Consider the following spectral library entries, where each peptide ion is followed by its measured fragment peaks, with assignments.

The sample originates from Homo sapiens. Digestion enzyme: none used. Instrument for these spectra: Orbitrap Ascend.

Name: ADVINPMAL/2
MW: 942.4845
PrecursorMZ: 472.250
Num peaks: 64
120.081 29
129.102 22
132.102 73 y(1)
133.086 100
136.076 14
141.066 20
153.102 17
159.077 12 a(2)
177.112 34
185.165 9
187.072 13 b(2)
187.144 62
201.105 38
201.124 8
203.139 64 y(2)
212.103 12
215.139 20
219.134 8
221.139 8
228.135 13
229.101 26
231.171 10
243.135 11
258.145 14 a(3)
286.140 44 b(3)
300.138 33 PMA internal
326.118 9
327.203 11 VIN internal
343.143 23 NPM internal
353.219 14
359.156 8
371.230 9 a(4)
375.133 29
397.154 9
397.354 9
399.225 17 b(4)
400.183 21
414.182 12 NPMA internal
415.166 12
431.232 63 y(4)
486.201 9
496.239 17 b(5)-NH3
513.267 79 b(5)
545.276 9 y(5)
593.295 21 b(6)-NH3
598.368 14
599.354 9
600.299 10
610.319 60 b(6)
616.402 26
626.364 20
668.445 8
698.386 32
699.315 10
711.455 13
712.439 20
713.379 15
724.334 19 b(7)-NH3
729.486 47
739.451 12
741.364 14 b(7)
811.471 17
812.392 8 b(8)
898.400 12
Probability: 99%

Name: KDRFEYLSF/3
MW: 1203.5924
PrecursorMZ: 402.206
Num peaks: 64
110.071 9
114.103 2
120.081 38 imm(F)
123.081 2
129.102 3
136.076 13 imm(Y)
140.107 2
157.109 2
166.086 13 y(1)
189.102 2
244.214 2
249.098 2
253.118 3 y(2)
266.065 3
269.161 7
270.193 25
280.190 3
288.702 2
309.714 100
317.190 3
321.170 3
323.663 4
331.156 2
334.183 2
339.179 4
349.164 3
349.235 9
367.175 4
377.133 5
379.208 2
380.193 2
384.151 2
385.187 2
392.720 2
406.209 4
435.199 2
449.723 2
460.304 6
463.253 3
481.237 2
488.298 4
515.918 2
533.328 5
535.251 3
537.720 2
544.288 2
548.284 9
648.343 3 a(5)
676.343 3 b(5)
695.355 3
706.381 3
745.364 3
763.372 4
795.413 3
797.413 2
823.410 14
839.402 4 b(6)
908.431 2
909.424 2
924.495 10
926.430 5
960.344 5
1091.564 12
1213.328 2
Probability: 99%

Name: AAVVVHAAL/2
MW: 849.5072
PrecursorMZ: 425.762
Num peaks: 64
110.071 35 imm(H)
115.087 39 a(2)
120.081 100
121.015 13
121.022 14
121.039 28
121.046 15
129.102 44
132.102 42 y(1)
136.062 13
136.076 62
143.082 11 b(2)
147.044 12
171.149 17
182.081 15
184.074 40
197.128 36
205.119 18
207.113 51
209.103 26
210.991 10
217.134 24
229.002 19
233.096 12
237.135 32
239.107 14
241.099 14
243.135 14
245.129 11
267.160 42
271.027 12
279.134 84
285.170 35
329.102 14
336.203 25
349.074 12
379.209 13
402.548 10
407.242 39
411.235 43 y(4)
414.741 14
435.273 16
465.265 13
478.276 30
478.316 10
483.292 25
487.226 29
490.769 10
499.775 23
506.311 29
510.304 46 y(5)
547.786 12
567.280 20
577.346 33 b(6)
593.292 38
609.374 56 y(6)
615.321 85
666.308 11
708.443 31 y(7)
810.459 12
837.251 30
893.500 19
911.510 44
1015.569 33
Probability: 99%

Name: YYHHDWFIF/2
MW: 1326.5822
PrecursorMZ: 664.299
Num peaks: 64
110.071 4 imm(H)
120.081 27 imm(F)
129.102 4
130.066 5
132.102 2
133.086 3
136.076 16 imm(Y)
159.092 6 imm(W)
166.087 10 y(1)
183.150 3
184.074 5
188.071 2
233.151 2
233.166 5
245.188 2
253.094 2 HD internal
275.127 2 HH internal
279.171 7 y(2)
299.139 5 a(2)
428.734 2
438.189 2 YHH internal
439.171 3 HDW internal
443.686 2
464.193 5 b(3)
502.216 2
502.708 3
535.374 2
556.259 2
573.257 2 a(4)
586.248 2
601.255 3 b(4)
634.019 2
646.884 3
687.039 2
687.391 3
708.154 3
716.279 11 b(5)
719.179 2
723.300 4
725.164 4
732.356 2
734.955 2
739.295 2
751.415 2
770.978 2
776.940 3
778.981 2
779.122 2
834.120 3
838.058 3
871.403 2
874.368 15 a(6)
874.482 8
886.366 5
902.357 34 b(6)
914.344 3
920.376 4
934.439 2
958.521 4
1002.191 3
1021.431 49 a(7)
1049.427 100 b(7)
1084.618 4
1162.519 16 b(8)
Probability: 99%